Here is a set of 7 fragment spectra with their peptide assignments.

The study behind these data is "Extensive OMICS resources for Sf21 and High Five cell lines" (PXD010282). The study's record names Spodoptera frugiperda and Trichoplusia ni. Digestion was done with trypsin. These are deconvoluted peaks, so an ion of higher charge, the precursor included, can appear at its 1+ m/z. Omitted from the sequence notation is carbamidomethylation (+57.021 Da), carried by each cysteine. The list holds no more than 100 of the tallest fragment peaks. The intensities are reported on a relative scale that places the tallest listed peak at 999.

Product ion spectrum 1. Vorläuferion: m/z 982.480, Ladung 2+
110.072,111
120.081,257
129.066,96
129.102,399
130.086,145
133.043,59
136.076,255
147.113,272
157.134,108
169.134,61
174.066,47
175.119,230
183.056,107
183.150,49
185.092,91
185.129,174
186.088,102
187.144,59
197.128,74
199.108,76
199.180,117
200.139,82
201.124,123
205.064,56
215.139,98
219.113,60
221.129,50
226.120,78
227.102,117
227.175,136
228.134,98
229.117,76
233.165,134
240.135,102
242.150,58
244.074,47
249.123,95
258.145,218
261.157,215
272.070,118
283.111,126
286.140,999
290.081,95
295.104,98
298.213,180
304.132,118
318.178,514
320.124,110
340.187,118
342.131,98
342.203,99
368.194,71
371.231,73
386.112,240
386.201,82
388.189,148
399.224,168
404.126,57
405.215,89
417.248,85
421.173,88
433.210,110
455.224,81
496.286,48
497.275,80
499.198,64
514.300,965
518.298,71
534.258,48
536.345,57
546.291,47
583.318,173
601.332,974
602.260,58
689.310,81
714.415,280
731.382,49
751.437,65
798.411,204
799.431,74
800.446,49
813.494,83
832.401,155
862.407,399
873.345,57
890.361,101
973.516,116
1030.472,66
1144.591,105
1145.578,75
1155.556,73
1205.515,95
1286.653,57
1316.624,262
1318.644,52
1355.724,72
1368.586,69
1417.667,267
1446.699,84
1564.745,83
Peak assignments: 147.113 [y1 +K], 261.157 [y2 +N], 318.178 [y3 +G], 417.248 [y4 +V], 514.300 [y5 +P], 601.332 [y6 +S], 714.415 [y7 +I], 973.516 [y9 +CV], 1144.591 [y11 +GN], 1316.624 [y13 +GD], 1417.667 [y14 +T], 1564.745 [y15 +F], 286.140 [b3 +GDI], 399.224 [b4 +L], 546.291 [b5 +F], 129.102 [y1-18], 130.086 [y1-17], 497.275 [y5-17], 583.318 [y6-18], 258.145 [a3], 371.231 [a4], 518.298 [a5], 169.134 [int(PV-28)], 185.092 [int(SP)], 197.128 [int(PV)], 199.180 [int(IL-28)], 201.124 [int(IS)], 221.129 [int(FT-28)], 227.175 [int(IL)], 229.117 [int(DI)], 249.123 [int(FT)], 342.203 [int(DIL)], 368.194 [int(PVGN)], 421.173 [int(FTGD)], 120.081 [immonium F], 133.043 [immonium C(cam)]
Candidate peptides: {"GDILFTGDGNCVISPVGNK at M+1": "almost certain"}

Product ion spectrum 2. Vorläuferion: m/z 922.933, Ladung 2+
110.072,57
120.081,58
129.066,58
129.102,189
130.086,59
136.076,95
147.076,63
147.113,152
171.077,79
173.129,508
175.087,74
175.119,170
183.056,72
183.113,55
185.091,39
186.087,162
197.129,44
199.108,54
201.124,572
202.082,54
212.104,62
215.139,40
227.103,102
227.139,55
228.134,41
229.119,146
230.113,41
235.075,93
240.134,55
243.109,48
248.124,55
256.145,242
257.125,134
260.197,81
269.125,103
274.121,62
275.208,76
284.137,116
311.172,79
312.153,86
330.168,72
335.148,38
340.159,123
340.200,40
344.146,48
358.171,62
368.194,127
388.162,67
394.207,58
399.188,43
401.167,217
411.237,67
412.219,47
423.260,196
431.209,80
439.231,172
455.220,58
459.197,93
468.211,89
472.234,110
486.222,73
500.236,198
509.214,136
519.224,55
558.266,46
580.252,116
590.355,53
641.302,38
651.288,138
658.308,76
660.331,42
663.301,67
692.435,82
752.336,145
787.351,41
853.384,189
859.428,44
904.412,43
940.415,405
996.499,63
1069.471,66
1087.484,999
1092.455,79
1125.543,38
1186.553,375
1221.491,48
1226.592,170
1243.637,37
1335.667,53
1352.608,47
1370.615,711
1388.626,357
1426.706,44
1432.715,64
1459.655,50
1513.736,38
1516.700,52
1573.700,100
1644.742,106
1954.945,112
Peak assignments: 175.119 [y1 +R], 335.148 [y2 +C], 509.214 [y4 +SS], 580.252 [y5 +A], 651.288 [y6 +A], 752.336 [y7 +T], 853.384 [y8 +T], 940.415 [y9 +S], 1087.484 [y10 +F], 1186.553 [y11 +V], 1388.626 [y12 +W[Oxidation]], 1459.655 [y13 +A], 1573.700 [y15 +GG], 787.351 [y15^2], 1644.742 [y16 +A], 201.124 [b2 +TV], 1069.471 [y10-18], 1370.615 [y12-18], 183.113 [b2-18], 311.172 [b4-18], 368.194 [b5-18], 439.231 [b6-18], 641.302 [b7-18], 173.129 [a2], 129.066 [int(AG)], 186.087 [int(AGG)], 212.104 [int(AAS-18)], 228.134 [int(VAG)], 230.113 [int(AAS)], 257.125 [int(AGGA)], 274.121 [int(AW[Oxidation])], 388.162 [int(GGAW[Oxidation])], 120.081 [immonium F]
Candidate peptides: {"TVAGGAW[Oxidation]VFSTTAASSCR": "highly likely"}

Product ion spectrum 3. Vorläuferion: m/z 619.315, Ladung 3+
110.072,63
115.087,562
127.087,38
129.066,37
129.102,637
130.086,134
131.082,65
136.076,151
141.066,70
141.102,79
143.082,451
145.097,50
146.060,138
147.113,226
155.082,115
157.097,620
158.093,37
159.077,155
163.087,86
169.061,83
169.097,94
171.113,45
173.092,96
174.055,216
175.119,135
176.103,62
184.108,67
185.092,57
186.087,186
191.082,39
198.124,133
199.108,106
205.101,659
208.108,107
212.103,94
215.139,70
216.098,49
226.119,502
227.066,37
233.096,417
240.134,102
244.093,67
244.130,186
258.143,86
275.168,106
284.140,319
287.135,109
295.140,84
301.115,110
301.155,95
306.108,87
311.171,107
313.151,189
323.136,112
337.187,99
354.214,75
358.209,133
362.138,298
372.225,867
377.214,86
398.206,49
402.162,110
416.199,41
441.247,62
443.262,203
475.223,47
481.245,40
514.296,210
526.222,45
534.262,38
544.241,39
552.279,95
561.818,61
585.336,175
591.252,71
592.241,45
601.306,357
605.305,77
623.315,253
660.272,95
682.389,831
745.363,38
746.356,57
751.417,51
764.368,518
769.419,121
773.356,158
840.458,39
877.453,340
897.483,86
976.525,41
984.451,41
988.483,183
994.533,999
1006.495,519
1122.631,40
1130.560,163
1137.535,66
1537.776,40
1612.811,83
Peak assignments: 147.113 [y1 +K], 372.225 [y3 +PQ], 443.262 [y4 +A], 514.296 [y5 +A], 585.336 [y6 +A], 682.389 [y7 +P], 769.419 [y8 +S], 840.458 [y9 +A], 897.483 [y10 +G], 994.533 [y11 +P], 1122.631 [y12 +K], 561.818 [y12^2], 1612.811 [y16], 143.082 [b2 +AA], 244.130 [b3 +T], 301.155 [b4 +G], 544.241 [b6 +QD], 129.102 [y1-18], 130.086 [y1-17], 258.143 [y2-17], 354.214 [y3-18], 751.417 [y8-18], 976.525 [y11-18], 1537.776 [y15-18], 226.119 [b3-18], 526.222 [b6-18], 115.087 [a2], 216.098 [int(GAS)], 240.134 [int(PAA)], 287.135 [int(TGQ)], 301.115 [int(GQD)], 311.171 [int(PAAA)], 313.151 [int(PGAS)], 402.162 [int(TGQD)], 481.245 [int(PGASPA)]
Candidate peptides: {"AATGQDW[Trp->Kynurenin]KPGASPAAAPQK": "highly likely"}

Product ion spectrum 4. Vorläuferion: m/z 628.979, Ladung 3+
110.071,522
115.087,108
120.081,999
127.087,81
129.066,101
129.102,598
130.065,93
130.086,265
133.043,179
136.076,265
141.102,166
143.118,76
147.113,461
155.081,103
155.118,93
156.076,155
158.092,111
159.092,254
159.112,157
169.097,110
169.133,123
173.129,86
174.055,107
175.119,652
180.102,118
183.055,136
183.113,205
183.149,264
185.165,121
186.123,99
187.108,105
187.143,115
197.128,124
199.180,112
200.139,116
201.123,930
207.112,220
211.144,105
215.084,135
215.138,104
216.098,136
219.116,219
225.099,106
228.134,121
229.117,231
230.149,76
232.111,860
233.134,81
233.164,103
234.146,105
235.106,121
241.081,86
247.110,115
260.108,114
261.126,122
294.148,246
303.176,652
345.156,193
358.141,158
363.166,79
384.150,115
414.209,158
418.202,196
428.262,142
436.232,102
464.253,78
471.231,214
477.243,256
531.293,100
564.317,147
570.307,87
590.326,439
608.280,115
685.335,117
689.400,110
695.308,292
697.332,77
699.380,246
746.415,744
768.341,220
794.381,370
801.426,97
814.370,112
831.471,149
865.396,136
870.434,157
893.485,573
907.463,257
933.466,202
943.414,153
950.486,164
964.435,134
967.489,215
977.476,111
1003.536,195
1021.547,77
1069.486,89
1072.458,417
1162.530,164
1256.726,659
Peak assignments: 175.119 [y1 +R], 303.176 [y2 +Q], 418.202 [y3 +D], 531.293 [y4 +L], 699.380 [y6 +AP], 414.209 [b3 +LYH], 471.231 [b4 +G], 570.307 [b5 +V], 685.335 [b6 +D], 814.370 [b7 +E], 943.414 [b8 +E], 1072.458 [b9 +E], 158.092 [y1-17], 110.071 [immonium H], 136.076 [immonium Y]
Candidate peptides: {"LYHGVDEEEIAPLDQR at M+1": "almost certain"}

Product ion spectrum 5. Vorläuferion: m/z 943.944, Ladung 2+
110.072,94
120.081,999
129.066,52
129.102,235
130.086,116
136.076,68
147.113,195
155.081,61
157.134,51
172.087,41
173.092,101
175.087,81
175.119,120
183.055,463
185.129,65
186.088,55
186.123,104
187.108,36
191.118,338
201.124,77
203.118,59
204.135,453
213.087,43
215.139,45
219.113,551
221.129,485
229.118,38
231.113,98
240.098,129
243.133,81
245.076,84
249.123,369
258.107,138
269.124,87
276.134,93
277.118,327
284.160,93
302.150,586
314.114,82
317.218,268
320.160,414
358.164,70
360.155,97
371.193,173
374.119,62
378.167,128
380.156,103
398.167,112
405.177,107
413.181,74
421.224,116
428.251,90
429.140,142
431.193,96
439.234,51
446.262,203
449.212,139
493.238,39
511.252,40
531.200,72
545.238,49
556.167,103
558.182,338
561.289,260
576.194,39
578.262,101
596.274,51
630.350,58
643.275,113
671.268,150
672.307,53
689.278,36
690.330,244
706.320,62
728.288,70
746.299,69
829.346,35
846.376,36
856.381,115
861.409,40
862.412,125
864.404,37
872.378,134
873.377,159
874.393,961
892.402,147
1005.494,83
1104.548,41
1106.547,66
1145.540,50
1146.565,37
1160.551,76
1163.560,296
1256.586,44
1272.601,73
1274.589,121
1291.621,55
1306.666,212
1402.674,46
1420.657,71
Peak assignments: 147.113 [y1 +K], 204.135 [y2 +G], 317.218 [y3 +L], 446.262 [y4 +E], 561.289 [y5 +D], 690.330 [y6 +E], 892.402 [y7 +W[Oxidation]], 1005.494 [y8 +I], 1106.547 [y9 +T], 1163.560 [y10 +G], 1291.621 [y11 +Q], 1420.657 [y12 +E], 219.113 [b2 +FA], 320.160 [b3 +T], 596.274 [b5 +FE], 129.102 [y1-18], 130.086 [y1-17], 186.123 [y2-18], 187.108 [y2-17], 428.251 [y4-18], 874.393 [y7-18], 1145.540 [y10-18], 1274.589 [y11-17], 861.409 [y15-18^2], 302.150 [b3-18], 578.262 [b5-18], 706.320 [b6-18], 191.118 [a2], 155.081 [int(AT-18)], 173.092 [int(AT)], 186.088 [int(QG)], 215.139 [int(TI)], 221.129 [int(TF-28)], 231.113 [int(TF-18)], 240.098 [int(EQ-18)], 243.133 [int(EL)], 245.076 [int(ED)], 249.123 [int(TF)], 258.107 [int(EQ)], 277.118 [int(FE)], 358.164 [int(DEL)], 360.155 [int(TFE-18)], 374.119 [int(EDE)], 378.167 [int(TFE)], 405.177 [int(FEQ)], 576.194 [int(W[Oxidation]EDE)], 120.081 [immonium F]
Candidate peptides: {"FATFEQGTIW[Oxidation]EDELGK": "highly likely"}

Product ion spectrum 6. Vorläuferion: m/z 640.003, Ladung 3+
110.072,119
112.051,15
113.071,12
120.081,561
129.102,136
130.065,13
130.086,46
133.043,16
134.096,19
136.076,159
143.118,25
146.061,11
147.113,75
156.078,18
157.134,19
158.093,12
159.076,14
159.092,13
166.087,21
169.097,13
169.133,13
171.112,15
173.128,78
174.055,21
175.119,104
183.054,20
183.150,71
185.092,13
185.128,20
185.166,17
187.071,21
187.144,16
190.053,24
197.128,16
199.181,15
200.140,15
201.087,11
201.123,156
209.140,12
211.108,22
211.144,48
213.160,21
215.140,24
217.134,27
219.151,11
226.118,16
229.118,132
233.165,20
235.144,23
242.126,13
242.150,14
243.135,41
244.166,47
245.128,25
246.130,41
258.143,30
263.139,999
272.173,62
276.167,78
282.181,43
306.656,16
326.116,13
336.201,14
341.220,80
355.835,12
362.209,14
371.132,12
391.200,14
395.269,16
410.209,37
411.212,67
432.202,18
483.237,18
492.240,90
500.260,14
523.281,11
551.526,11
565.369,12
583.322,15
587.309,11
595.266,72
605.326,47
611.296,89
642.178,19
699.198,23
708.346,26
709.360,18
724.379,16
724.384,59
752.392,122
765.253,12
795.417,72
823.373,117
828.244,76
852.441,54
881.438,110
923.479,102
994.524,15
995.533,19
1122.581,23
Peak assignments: 175.119 [y1 +R], 276.167 [y2 +T], 492.240 [y4 +SE], 605.326 [y5 +L], 752.392 [y6 +F], 881.438 [y7 +E], 994.524 [y8 +I], 1122.581 [y10 +GA], 336.201 [b3 +HVV], 483.237 [b4 +M[Oxidation]], 242.126 [b4^2], 611.296 [b5 +Q], 724.379 [b6 +L], 795.417 [b7 +A], 852.441 [b8 +G], 923.479 [b9 +A], 158.093 [y1-17], 587.309 [y5-18], 209.140 [a2], 242.150 [int(LAG)], 110.072 [immonium H], 120.081 [immonium F], 995.533 [y8 isotope]
Candidate peptides: {"HVVM[Oxidation]QLAGAIEFLSETR at M+1": "almost certain"}

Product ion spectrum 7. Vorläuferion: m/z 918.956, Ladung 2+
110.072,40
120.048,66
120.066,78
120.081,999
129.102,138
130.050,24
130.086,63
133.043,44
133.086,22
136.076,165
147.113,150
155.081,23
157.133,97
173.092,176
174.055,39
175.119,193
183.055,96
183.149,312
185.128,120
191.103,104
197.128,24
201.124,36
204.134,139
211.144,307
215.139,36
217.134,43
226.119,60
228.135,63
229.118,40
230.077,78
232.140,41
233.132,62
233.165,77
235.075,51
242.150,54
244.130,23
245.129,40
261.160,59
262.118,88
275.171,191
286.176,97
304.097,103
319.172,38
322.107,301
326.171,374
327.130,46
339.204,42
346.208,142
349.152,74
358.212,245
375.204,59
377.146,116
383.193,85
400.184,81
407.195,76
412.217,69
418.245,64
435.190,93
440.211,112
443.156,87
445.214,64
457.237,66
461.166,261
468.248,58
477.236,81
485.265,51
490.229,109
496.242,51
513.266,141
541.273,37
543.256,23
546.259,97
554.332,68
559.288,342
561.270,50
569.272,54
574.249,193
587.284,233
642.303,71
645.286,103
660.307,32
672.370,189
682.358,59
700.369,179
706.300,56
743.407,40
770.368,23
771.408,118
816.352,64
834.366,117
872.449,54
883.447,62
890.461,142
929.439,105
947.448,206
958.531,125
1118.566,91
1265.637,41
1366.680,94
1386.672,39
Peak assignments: 120.066 [y1 +T], 191.103 [y2 +A], 890.461 [y9], 322.107 [b3 +SSM[Oxidation]], 435.190 [b4 +I], 706.300 [b7 +N[Deamidated]GV], 834.366 [b8 +Q], 947.448 [b9 +L], 173.092 [y2-18], 286.176 [y3-18], 872.449 [y9-18], 304.097 [b3-18], 770.368 [b8-64], 816.352 [b8-18], 883.447 [b9-64], 929.439 [b9-18], 1265.637 [b13-64], 407.195 [a4], 230.077 [int(DGG)], 262.118 [int(GGF)], 326.171 [int(PID)], 339.204 [int(QLP)], 375.204 [int(GGFL)], 377.146 [int(DGGF)], 383.193 [int(PIDG)], 400.184 [int(N[Deamidated]GVQ)], 440.211 [int(PIDGG)], 587.284 [int(PIDGGF)], 120.081 [immonium F]
Candidate peptides: {"SSM[Oxidation]IN[Deamidated]GVQLPIDGGFLAT": "highly likely"}